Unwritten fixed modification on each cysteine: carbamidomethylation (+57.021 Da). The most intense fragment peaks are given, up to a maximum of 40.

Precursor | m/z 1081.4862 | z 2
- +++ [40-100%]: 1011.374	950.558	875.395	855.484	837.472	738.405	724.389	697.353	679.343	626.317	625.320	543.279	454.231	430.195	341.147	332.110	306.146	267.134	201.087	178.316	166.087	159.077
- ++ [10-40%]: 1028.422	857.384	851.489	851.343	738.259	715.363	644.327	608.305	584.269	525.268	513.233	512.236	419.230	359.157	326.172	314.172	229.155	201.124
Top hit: EAISAATACLQDYTDDLGTF
Confidence in the match: 90%
Modifications: only the fixed ones
Monoisotopic mass: 2160.9521 Da
Error: +2.6 ppm
Bonds covered: 8 of 19
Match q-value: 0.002
From protein: Cubilin (CUBN, O60494)
Position in protein: 1040-1059
Protein's organism: Homo sapiens
Peak assignments: 159.077 internal-SA; 166.087 y1; 201.087 b2; 201.124 internal-IS; 267.134 y2; 306.146 y3-H2O; 314.172 b3; 332.110 internal-TDD; 419.230 y4-H2O; 454.231 b5-H2O; 525.268 b6-H2O; 543.279 b6; 626.317 b7-H2O; 644.327 b7; 697.353 b8-H2O; 715.363 b8; 857.384 b9-H2O; 875.395 b9; 1028.422 y9-H2O

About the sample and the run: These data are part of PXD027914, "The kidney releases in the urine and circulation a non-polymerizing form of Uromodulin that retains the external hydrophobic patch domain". Organism: Homo sapiens. The sample: method: Orbitrap Fusion Lumos, chymotrypsin digest, EThcD. The digesting enzyme was chymotrypsin. Tandem mass spectra were obtained by HCD.